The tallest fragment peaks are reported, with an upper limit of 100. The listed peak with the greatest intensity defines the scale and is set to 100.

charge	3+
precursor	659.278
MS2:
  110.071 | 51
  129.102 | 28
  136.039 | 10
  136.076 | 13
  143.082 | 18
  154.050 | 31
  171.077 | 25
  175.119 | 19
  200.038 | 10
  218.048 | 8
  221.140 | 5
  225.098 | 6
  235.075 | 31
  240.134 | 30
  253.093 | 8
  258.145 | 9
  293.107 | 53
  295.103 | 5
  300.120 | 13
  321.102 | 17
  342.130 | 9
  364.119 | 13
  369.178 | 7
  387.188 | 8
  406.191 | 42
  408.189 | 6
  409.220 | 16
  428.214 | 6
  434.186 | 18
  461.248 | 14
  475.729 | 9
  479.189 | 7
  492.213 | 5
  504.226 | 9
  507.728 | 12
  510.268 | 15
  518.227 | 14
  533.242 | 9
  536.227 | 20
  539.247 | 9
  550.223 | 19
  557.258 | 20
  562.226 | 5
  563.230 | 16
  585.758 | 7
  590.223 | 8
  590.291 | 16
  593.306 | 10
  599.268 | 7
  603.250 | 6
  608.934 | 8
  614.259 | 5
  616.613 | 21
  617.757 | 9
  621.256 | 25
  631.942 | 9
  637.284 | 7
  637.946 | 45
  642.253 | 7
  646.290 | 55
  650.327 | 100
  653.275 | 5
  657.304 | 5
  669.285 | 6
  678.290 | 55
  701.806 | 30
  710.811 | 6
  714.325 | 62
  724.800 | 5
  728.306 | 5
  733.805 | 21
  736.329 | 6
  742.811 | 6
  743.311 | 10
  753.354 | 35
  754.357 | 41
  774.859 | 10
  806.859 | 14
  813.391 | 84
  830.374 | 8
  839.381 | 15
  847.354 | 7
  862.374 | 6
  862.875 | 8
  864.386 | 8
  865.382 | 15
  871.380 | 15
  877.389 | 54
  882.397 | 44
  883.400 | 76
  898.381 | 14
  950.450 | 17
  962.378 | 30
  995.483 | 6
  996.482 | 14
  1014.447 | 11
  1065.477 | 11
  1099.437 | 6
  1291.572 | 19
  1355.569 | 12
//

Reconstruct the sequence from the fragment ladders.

Converting the precursor at m/z 659.278 (3+) to neutral mass gives 1974.812 Da.

y-ion ladder, read starting at the C-terminus, from H2O plus a proton (19.018):
y1 175.119: +156.101 = R
y3 409.220: +234.101 = tentatively A + Y, or F + S, or H + P, order unknown
y4 510.268: +101.048 = T
y5 657.304: +147.036 = M(+15.99)
y6 714.325: +57.021 = G
y7 877.389: +163.064 = Y
y8 1014.447: +137.058 = H
y 1355.569: +341.122 = a gap, not read here
Intact peptide (MH+) less the final y ion: 620.25 = a gap, not read here

Reading the b ions from the N-terminus, with a proton (1.007) as the start:
b2 235.075: +234.068 = tentatively M(+15.99) + S, order unknown
b3 364.119: +129.044 = E
b4 492.213: +128.094 = K
b5 621.256: +129.043 = E
b7 847.354: +226.098 = tentatively E + P, order unknown
b8 962.378: +115.024 = D
b9 1099.437: +137.059 = H

Reading, N- to C-terminus: [234.068 Da]EKE[226.098 Da]DHYGM(ox)T[234.101 Da]R (unresolved stretches are given as masses).

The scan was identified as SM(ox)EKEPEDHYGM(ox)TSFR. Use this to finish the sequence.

SM(ox) weighs 234.067, for the gap of 234.068.
PE weighs 226.095, for the gap of 226.098.
SF weighs 234.100, for the gap of 234.101.
Calculated mass 1974.809 Da; observed 1974.812 Da.

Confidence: 99%
Assigned peaks: Imm-H at 110.071, Imm-Y at 136.076, b(2)-64 at 171.077, y(1) at 175.119, b(2) at 235.075, b(3)-64 at 300.120, int(PED) at 342.130, b(3) at 364.119, int(EKE-18) at 369.178, int(EKE) at 387.188, y(3) at 409.220, b(4)-64 at 428.214, y(8)-64^2 at 475.729, int(PEDH) at 479.189, b(4) at 492.213, y(8)^2 at 507.728, y(4) at 510.268, b(9)^2 at 550.223, b(5)-64 at 557.258, y(5)-64 at 593.306, b(5)-18 at 603.250, b(5) at 621.256, prec-64^3 at 637.946, int(PEDHY) at 642.253, y(11)-64^2 at 646.290, y(6)-64 at 650.327, prec-18^3 at 653.275, y(5) at 657.304, y(11)-18^2 at 669.285, y(11)^2 at 678.290, y(12)-64^2 at 710.811, y(6) at 714.325, y(12)^2 at 742.811, y(12)^2 isotope at 743.311, y(13)-64^2 at 774.859, y(13)^2 at 806.859, y(7)-64 at 813.391, y(14)-64^2 at 839.381, b(7) at 847.354, y(14)-18^2 at 862.374, y(14)-18^2 isotope at 862.875, y(14)^2 at 871.380, y(7) at 877.389, b(8)-64 at 898.381, y(8)-64 at 950.450, b(8) at 962.378, y(8) at 1014.447, y(9)-64 at 1065.477, b(9) at 1099.437, y(11)-64 at 1291.572, y(11) at 1355.569